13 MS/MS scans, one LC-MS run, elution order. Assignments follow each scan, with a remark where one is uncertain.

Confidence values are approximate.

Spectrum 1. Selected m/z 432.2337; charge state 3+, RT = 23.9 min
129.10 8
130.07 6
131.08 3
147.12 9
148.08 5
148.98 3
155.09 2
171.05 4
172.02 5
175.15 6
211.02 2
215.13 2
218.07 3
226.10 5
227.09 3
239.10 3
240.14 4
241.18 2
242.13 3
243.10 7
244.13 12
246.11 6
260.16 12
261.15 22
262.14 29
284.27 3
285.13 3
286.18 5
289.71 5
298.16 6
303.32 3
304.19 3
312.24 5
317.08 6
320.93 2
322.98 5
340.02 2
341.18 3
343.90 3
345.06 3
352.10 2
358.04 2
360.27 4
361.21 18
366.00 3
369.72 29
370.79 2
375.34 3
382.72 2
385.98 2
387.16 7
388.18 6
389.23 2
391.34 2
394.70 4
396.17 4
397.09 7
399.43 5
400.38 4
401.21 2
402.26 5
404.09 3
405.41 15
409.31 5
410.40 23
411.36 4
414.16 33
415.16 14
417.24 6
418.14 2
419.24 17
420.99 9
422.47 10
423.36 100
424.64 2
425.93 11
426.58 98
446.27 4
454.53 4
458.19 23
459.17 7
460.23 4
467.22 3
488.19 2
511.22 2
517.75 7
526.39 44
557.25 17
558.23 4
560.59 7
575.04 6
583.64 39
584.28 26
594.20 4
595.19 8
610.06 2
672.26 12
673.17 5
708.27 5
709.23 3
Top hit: KN[+0.9840]NQHDVAIVR
Certainty: fairly high, 90%
Other candidates: KNN[+0.9840]QHDVAIVR, very low, 10%
PTMs: deamidation on N2 | Theoretical neutral mass: 1293.6789 Da | Species: Escherichia coli
Peak annotations (first sequence): 387.16 -> y3, 458.19 -> y4, 557.25 -> y5, 672.26 -> y6, 405.41 -> y7^2, 526.39 -> y9^2, 583.64 -> y10^2, 244.13 -> b2, 358.04 -> b3, 369.72 -> b6^2, 419.24 -> b7^2, 426.58 -> prec-H2O^3, 459.17 -> y4 isotope, 558.23 -> y5 isotope, 673.17 -> y6 isotope

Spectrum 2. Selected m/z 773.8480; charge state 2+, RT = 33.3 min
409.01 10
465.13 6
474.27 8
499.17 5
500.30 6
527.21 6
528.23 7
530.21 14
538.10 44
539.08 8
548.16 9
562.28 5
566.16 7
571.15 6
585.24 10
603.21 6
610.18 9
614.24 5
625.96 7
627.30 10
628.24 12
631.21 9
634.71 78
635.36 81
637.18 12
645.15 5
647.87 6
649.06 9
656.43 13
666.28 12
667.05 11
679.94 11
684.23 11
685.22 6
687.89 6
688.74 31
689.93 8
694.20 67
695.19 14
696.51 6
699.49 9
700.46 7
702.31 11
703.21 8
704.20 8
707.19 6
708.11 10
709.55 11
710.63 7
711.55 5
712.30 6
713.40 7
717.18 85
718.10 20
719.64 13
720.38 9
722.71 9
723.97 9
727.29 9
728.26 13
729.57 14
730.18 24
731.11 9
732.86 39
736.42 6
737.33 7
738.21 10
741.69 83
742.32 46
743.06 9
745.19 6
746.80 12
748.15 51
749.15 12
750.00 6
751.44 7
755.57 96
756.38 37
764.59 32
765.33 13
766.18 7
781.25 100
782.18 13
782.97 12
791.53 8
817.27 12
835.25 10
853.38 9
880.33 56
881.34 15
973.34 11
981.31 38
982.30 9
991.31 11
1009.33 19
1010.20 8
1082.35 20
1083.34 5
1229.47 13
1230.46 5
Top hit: LGM[+31.9898]MTTVSGVEM[+15.9949]SR
Certainty: low, 50%
Other candidates: LGMM[+31.9898]TTVSGVEM[+15.9949]SR, very low, 35%
Species: Escherichia coli
Peak annotations (first sequence): 409.01 -> y3, 538.10 -> y4, 637.18 -> y5, 694.20 -> y6, 781.25 -> y7, 880.33 -> y8, 981.31 -> y9, 1082.35 -> y10, 688.74 -> y12^2, 717.18 -> y13^2, 465.13 -> b4, 566.16 -> b5, 766.18 -> b7, 853.38 -> b8, 1009.33 -> b10, 548.16 -> b5-H2O, 649.06 -> b6-H2O, 835.25 -> b8-H2O, 991.31 -> b10-H2O, 764.59 -> prec-H2O^2, 539.08 -> y4 isotope, 695.19 -> y6 isotope, 782.18 -> y7 isotope, 881.34 -> y8 isotope, 982.30 -> y9 isotope, 1010.20 -> b10 isotope, 1083.34 -> y10 isotope

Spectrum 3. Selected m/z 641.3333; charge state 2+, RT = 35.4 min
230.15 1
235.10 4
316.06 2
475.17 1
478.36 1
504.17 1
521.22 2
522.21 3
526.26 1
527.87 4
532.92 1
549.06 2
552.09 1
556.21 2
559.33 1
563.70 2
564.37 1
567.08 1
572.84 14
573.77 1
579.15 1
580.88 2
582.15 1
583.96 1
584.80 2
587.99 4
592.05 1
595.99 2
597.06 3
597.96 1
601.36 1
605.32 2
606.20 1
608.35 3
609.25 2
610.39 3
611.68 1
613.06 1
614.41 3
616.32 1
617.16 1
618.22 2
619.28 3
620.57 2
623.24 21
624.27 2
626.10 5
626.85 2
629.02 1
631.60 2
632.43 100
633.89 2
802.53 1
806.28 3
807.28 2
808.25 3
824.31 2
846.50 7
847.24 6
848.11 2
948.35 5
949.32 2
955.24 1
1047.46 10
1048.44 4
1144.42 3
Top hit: HPVTPW[+31.9898]GVQTK
Certainty: medium, 75%
Peak annotations: 847.24 -> y7, 948.35 -> y8, 1047.46 -> y9, 1144.42 -> y10, 572.84 -> y10^2, 235.10 -> b2, 316.06 -> b3-H2O, 632.43 -> prec-H2O^2, 848.11 -> y7 isotope, 949.32 -> y8 isotope, 1048.44 -> y9 isotope

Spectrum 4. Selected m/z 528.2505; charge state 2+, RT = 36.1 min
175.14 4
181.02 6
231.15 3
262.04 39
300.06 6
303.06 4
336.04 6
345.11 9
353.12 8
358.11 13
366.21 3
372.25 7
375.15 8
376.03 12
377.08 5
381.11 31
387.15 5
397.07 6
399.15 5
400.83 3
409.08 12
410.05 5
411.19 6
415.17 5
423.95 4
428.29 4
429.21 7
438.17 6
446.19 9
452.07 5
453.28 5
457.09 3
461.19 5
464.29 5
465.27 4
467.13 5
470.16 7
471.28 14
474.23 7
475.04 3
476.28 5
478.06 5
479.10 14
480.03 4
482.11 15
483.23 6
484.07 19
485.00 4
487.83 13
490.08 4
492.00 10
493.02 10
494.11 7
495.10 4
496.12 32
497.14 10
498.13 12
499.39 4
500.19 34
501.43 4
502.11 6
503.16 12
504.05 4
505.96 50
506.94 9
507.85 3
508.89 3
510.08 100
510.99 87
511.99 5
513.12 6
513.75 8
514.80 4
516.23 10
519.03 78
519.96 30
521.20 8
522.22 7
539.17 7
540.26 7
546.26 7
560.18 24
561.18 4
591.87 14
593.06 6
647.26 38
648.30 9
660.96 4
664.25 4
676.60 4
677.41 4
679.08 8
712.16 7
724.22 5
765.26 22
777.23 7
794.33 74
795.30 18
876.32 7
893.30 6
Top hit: NM[+15.9949]FSGGALSR
Certainty: high, 99%
PTMs: oxidation on M2 | Theoretical neutral mass: 1054.4866 Da | Species: Escherichia coli | Cleavage: one end was not made by the enzyme
Peak annotations: 175.14 -> y1, 375.15 -> y3, 446.19 -> y4, 503.16 -> y5, 560.18 -> y6, 647.26 -> y7, 794.33 -> y8, 471.28 -> y9^2, 409.08 -> b3, 496.12 -> b4, 358.11 -> y3-NH3, 429.21 -> y4-NH3, 478.06 -> b4-H2O, 479.10 -> b4-NH3, 664.25 -> b7-NH3, 381.11 -> a3, 262.04 -> y2 or b2, 519.03 -> prec-H2O^2, 410.05 -> b3 isotope, 480.03 -> b4-NH3 isotope, 497.14 -> b4 isotope, 504.05 -> y5 isotope, 561.18 -> y6 isotope, 648.30 -> y7 isotope, 795.30 -> y8 isotope

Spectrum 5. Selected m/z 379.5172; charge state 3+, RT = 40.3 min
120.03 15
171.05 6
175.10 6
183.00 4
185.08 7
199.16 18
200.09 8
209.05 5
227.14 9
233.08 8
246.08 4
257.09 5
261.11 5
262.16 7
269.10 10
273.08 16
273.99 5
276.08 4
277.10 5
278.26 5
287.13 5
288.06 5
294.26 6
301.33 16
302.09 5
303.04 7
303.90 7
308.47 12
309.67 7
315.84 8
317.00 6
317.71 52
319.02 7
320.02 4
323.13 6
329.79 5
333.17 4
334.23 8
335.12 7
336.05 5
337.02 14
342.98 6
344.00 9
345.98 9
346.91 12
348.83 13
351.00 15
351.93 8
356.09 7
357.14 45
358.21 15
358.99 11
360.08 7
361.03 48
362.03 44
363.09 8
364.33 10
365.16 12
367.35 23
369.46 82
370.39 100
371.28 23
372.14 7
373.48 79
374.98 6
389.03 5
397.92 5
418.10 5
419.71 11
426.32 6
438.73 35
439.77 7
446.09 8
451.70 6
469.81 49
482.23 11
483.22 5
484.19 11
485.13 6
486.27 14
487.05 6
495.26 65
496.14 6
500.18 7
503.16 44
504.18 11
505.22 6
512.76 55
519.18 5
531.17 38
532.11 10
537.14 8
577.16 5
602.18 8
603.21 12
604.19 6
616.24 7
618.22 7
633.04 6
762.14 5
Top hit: FSHFN[+0.9840]GALDK
Certainty: high, 98%
PTMs: deamidation on N5 | Theoretical neutral mass: 1135.5298 Da | Species: Escherichia coli
Peak annotations: 262.16 -> y2, 446.09 -> y4, 503.16 -> y5, 618.22 -> y6, 495.26 -> y9^2, 519.18 -> b4, 317.71 -> b5^2, 486.27 -> y9-H2O^2 or y5-NH3, 373.48 -> prec-H2O^3, 120.03 -> imm(F), 504.18 -> y5 isotope

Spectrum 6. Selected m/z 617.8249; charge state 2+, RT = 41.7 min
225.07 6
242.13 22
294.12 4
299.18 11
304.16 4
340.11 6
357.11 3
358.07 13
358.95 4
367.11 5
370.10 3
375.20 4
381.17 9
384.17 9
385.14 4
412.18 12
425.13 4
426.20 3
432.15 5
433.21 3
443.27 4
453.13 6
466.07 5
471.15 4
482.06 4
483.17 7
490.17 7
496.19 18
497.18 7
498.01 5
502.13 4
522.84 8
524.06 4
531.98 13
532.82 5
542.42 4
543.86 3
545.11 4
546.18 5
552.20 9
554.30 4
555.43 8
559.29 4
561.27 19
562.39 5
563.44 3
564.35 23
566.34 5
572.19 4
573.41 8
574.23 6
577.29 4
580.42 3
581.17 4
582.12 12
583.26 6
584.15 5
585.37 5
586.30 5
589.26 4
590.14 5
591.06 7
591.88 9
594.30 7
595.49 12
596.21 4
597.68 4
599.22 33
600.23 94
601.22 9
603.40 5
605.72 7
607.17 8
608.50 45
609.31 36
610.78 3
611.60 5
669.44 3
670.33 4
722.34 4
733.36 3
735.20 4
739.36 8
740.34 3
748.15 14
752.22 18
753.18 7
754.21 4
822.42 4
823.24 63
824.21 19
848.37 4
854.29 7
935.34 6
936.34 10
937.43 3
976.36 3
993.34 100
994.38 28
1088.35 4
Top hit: LQGIAQQN[+0.9840]SFK
Certainty: high, 99%
PTMs: deamidation on N8 | Theoretical neutral mass: 1233.6354 Da
Peak annotations: 294.12 -> y2, 381.17 -> y3, 496.19 -> y4, 752.22 -> y6, 823.24 -> y7, 936.34 -> y8, 993.34 -> y9, 561.27 -> y10^2, 242.13 -> b2, 299.18 -> b3, 412.18 -> b4, 483.17 -> b5, 739.36 -> b7, 854.29 -> b8, 1088.35 -> b10, 607.17 -> y5-NH3, 735.20 -> y6-NH3, 976.36 -> y9-NH3, 552.20 -> y10-H2O^2, 225.07 -> b2-NH3, 594.30 -> b6-NH3, 722.34 -> b7-NH3, 384.17 -> a4, 608.50 -> prec-H2O^2, 740.34 -> b7 isotope, 753.18 -> y6 isotope, 824.21 -> y7 isotope, 937.43 -> y8 isotope, 994.38 -> y9 isotope

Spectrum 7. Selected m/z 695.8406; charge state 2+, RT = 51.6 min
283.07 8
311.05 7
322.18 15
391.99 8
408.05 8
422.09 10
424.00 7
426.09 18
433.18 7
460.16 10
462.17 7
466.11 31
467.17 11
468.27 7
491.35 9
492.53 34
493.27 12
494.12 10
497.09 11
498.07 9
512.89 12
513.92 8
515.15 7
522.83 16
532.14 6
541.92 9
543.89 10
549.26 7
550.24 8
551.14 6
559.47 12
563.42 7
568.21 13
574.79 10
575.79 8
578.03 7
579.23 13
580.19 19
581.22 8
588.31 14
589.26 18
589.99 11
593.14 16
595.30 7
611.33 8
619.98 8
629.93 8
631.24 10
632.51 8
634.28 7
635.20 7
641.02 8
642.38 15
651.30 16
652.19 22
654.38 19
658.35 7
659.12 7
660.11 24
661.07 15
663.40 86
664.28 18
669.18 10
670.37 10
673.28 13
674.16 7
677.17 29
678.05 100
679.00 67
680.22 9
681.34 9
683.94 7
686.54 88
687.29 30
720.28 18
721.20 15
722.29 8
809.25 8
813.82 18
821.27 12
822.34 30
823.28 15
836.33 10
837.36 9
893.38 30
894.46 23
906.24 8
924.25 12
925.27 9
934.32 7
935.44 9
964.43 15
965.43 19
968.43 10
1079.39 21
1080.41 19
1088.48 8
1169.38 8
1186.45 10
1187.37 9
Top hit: M[+15.9949]YDAGGTVIYVGK with an M+1 precursor
Certainty: high, 99%
PTMs: oxidation on M1 | Theoretical neutral mass: 1388.6646 Da | Species: Escherichia coli
Peak annotations: 466.11 -> y4, 579.23 -> y5, 678.05 -> y6, 836.33 -> y8, 893.38 -> y9, 964.43 -> y10, 1079.39 -> y11, 311.05 -> b2, 426.09 -> b3, 497.09 -> b4, 924.25 -> b9, 1186.45 -> b11, 408.05 -> b3-H2O, 593.14 -> b6-H2O, 906.24 -> b9-H2O, 283.07 -> a2, 686.54 -> prec-H2O^2, 467.17 -> y4 isotope, 925.27 -> b9 isotope, 1187.37 -> b11 isotope

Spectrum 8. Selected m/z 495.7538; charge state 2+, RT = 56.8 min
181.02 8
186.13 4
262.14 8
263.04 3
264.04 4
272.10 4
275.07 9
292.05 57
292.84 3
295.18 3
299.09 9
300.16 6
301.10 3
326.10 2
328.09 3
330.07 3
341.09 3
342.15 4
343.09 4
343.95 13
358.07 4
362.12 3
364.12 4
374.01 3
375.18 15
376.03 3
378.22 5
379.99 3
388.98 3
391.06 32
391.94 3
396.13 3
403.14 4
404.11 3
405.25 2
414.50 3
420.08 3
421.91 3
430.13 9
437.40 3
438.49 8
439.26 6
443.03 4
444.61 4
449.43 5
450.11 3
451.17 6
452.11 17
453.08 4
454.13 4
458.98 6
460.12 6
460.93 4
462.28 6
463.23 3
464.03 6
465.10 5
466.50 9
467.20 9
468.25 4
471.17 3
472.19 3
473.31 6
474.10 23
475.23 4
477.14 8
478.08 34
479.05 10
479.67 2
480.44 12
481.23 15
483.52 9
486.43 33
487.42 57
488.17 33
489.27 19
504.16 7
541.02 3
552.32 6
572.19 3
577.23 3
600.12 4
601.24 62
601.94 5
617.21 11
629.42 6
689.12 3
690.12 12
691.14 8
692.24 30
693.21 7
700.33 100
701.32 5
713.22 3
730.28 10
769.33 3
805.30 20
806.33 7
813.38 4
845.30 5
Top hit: NAIDW[+15.9949]LSR
Certainty: low, 60%
Peak annotations: 262.14 -> y2, 375.18 -> y3, 577.23 -> y4, 692.24 -> y5, 805.30 -> y6, 186.13 -> b2, 299.09 -> b3, 396.13 -> b4-H2O, 486.43 -> prec-H2O^2, 376.03 -> y3 isotope, 693.21 -> y5 isotope, 806.33 -> y6 isotope

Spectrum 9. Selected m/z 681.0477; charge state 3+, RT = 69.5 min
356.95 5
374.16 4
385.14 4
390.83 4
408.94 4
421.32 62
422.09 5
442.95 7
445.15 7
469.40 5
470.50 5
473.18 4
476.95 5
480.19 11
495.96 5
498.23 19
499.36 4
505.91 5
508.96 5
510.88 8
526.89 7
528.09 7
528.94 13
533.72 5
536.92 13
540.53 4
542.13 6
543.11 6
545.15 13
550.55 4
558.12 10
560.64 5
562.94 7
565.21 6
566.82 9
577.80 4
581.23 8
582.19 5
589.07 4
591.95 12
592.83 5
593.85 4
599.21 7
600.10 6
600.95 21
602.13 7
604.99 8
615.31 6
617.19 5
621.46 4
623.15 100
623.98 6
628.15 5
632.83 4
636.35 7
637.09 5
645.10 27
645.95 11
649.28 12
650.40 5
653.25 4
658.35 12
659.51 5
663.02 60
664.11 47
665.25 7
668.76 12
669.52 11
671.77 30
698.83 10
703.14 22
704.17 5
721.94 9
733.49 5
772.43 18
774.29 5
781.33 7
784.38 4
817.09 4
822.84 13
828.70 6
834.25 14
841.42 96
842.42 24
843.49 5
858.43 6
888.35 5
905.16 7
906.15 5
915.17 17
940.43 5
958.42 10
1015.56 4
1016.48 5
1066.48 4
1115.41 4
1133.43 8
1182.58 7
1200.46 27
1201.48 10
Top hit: IVATITSNSAGGQPVSLANLK
Certainty: high, 99%
PTMs: none | Theoretical neutral mass: 2040.1215 Da | Species: Escherichia coli | Cleavage: one end was not made by the enzyme
Peak annotations: 374.16 -> y3, 445.15 -> y4, 558.12 -> y5, 645.10 -> y6, 841.42 -> y8, 421.32 -> y8^2, 721.94 -> y15^2, 772.43 -> y16^2, 915.17 -> y19^2, 385.14 -> b4, 498.23 -> b5, 599.21 -> b6, 958.42 -> b10, 1015.56 -> b11, 536.92 -> b12^2, 1200.46 -> b13, 600.95 -> b13^2, 649.28 -> b14^2, 698.83 -> b15^2, 834.25 -> b18^2, 591.95 -> b13-H2O^2, 658.35 -> a7, 480.19 -> b5-H2O or b10^2, 499.36 -> b5 isotope, 645.95 -> y6 isotope, 842.42 -> y8 isotope, 1201.48 -> b13 isotope

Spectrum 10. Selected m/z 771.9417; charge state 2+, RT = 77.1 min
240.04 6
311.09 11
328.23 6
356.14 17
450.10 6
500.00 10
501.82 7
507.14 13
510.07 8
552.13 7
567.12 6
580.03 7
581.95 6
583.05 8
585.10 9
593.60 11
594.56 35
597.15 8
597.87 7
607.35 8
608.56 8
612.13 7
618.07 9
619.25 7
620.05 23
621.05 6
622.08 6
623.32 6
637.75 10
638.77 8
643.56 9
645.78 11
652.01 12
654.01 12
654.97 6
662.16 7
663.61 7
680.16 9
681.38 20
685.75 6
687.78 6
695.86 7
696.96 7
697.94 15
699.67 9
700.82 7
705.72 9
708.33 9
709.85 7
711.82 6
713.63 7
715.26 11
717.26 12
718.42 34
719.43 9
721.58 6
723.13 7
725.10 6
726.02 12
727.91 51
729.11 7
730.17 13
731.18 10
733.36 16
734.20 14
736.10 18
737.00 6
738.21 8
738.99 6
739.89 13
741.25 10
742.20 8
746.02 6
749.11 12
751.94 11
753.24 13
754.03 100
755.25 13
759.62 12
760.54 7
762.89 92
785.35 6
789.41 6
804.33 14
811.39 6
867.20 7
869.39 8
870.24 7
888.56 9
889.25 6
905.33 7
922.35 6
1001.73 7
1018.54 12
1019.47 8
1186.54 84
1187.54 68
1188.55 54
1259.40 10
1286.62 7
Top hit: QGAVPATIAIIGGVM[+15.9949]K with an M+1 precursor
Certainty: high, 99%
PTMs: oxidation on M15 | Theoretical neutral mass: 1540.8647 Da | Species: Escherichia coli
Peak annotations: 450.10 -> y4, 733.36 -> y7, 804.33 -> y8, 1018.54 -> y10, 1186.54 -> y12, 643.56 -> y13^2, 356.14 -> b4, 738.21 -> b8, 922.35 -> b10, 715.26 -> y7-H2O, 240.04 -> b3-NH3, 905.33 -> b10-NH3, 597.15 -> a7, 507.14 -> y5 or b6-NH3, 1019.47 -> y10 isotope, 1187.54 -> y12 isotope

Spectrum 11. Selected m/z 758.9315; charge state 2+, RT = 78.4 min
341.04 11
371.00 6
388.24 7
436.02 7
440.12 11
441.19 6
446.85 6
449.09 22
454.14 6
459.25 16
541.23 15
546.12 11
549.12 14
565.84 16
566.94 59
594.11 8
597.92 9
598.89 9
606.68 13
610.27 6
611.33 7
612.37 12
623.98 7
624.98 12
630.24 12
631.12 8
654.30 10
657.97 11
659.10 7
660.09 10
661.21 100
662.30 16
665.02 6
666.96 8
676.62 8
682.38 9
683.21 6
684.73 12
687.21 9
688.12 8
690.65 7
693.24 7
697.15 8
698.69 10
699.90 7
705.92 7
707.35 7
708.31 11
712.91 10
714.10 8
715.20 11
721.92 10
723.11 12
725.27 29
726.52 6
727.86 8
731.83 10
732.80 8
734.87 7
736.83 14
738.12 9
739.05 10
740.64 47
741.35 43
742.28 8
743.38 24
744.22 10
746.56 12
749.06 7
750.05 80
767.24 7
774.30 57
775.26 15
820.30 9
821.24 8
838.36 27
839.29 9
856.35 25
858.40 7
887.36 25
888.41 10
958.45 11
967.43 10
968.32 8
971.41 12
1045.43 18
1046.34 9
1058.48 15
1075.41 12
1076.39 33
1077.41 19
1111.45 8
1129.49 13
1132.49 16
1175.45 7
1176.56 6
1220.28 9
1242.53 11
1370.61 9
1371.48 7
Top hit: LASLSSALLN[+0.9840]SALQK
Certainty: high, 99%
PTMs: deamidation on N10 | Theoretical neutral mass: 1515.8508 Da | Species: Escherichia coli
Peak annotations: 388.24 -> y3, 459.25 -> y4, 546.12 -> y5, 661.21 -> y6, 774.30 -> y7, 887.36 -> y8, 958.45 -> y9, 1045.43 -> y10, 1132.49 -> y11, 566.94 -> y11^2, 666.96 -> y13^2, 630.24 -> b7, 743.38 -> b8, 856.35 -> b9, 971.41 -> b10, 1058.48 -> b11, 1129.49 -> b12, 1242.53 -> b13, 1370.61 -> b14, 454.14 -> b5-H2O, 541.23 -> b6-H2O, 725.27 -> b8-H2O, 838.36 -> b9-H2O, 1111.45 -> b12-H2O, 750.05 -> prec-H2O^2, 662.30 -> y6 isotope, 744.22 -> b8 isotope, 775.26 -> y7 isotope, 839.29 -> b9-H2O isotope, 888.41 -> y8 isotope, 1046.34 -> y10 isotope, 1371.48 -> b14 isotope

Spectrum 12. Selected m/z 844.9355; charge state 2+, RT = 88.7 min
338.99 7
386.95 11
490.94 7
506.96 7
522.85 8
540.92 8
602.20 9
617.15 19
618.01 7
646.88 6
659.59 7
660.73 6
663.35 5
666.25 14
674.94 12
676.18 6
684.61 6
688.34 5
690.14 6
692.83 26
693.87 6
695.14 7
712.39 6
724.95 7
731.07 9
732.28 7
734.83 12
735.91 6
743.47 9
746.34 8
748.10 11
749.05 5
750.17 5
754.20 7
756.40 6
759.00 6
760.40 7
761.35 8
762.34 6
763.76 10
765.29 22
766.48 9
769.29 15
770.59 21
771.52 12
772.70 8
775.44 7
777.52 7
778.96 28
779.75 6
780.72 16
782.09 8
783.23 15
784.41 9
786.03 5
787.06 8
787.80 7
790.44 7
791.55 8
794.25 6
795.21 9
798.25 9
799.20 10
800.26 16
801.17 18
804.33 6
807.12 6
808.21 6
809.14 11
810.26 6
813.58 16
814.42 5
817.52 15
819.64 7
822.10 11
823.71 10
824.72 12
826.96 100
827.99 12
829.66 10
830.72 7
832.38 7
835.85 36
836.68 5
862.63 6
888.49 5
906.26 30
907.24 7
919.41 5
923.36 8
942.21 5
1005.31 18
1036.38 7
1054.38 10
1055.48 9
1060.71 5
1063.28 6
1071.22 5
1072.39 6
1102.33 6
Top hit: IITIGSVVGTMGNGGQAN
Certainty: low, 60%
Peak annotations: 617.15 -> y7, 748.10 -> y8, 906.26 -> y10, 1005.31 -> y11, 783.23 -> b8, 1072.39 -> b11, 666.25 -> b7-H2O, 765.29 -> b8-H2O, 835.85 -> prec-H2O^2, 618.01 -> y7 isotope, 749.05 -> y8 isotope, 766.48 -> b8-H2O isotope, 784.41 -> b8 isotope, 907.24 -> y10 isotope

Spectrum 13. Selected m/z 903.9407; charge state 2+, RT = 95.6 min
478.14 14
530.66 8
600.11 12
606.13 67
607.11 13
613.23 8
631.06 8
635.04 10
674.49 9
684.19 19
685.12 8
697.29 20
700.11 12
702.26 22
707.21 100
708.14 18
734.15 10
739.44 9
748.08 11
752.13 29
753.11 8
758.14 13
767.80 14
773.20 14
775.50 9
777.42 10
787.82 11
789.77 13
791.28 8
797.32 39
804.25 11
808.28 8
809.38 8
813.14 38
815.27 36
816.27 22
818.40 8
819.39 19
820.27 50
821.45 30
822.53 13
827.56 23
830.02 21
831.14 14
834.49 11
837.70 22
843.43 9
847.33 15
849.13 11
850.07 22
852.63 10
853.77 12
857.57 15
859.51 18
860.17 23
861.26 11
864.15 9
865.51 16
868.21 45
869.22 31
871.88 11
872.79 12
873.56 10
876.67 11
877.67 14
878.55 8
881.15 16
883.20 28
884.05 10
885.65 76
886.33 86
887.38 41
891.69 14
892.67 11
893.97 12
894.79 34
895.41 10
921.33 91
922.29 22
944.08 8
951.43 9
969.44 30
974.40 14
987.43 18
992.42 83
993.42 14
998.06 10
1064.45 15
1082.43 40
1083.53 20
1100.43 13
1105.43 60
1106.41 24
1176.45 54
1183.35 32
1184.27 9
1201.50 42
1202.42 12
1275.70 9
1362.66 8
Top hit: TLDDWALATITGADSEK
Certainty: high, 99%
PTMs: none | Theoretical neutral mass: 1805.8683 Da | Species: Escherichia coli | Cleavage: one end was not made by the enzyme
Peak annotations: 478.14 -> y4, 606.13 -> y6, 707.21 -> y7, 820.27 -> y8, 921.33 -> y9, 992.42 -> y10, 1105.43 -> y11, 1176.45 -> y12, 1362.66 -> y13, 739.44 -> y14^2, 631.06 -> b5, 702.26 -> b6, 815.27 -> b7, 886.33 -> b8, 987.43 -> b9, 1100.43 -> b10, 1201.50 -> b11, 974.40 -> y10-H2O, 613.23 -> b5-H2O, 684.19 -> b6-H2O, 797.32 -> b7-H2O, 1082.43 -> b10-H2O, 894.79 -> prec-H2O^2, 607.11 -> y6 isotope, 685.12 -> b6-H2O isotope, 708.14 -> y7 isotope, 816.27 -> b7 isotope, 821.45 -> y8 isotope, 887.38 -> b8 isotope, 922.29 -> y9 isotope, 993.42 -> y10 isotope, 1083.53 -> b10-H2O isotope, 1106.41 -> y11 isotope, 1202.42 -> b11 isotope

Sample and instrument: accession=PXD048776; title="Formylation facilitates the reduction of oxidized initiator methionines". The biological material was derived from Escherichia coli. Proteins were digested with trypsin. Fragmentation method: CID. MS2 resolution: low (0.5 m/z tolerance).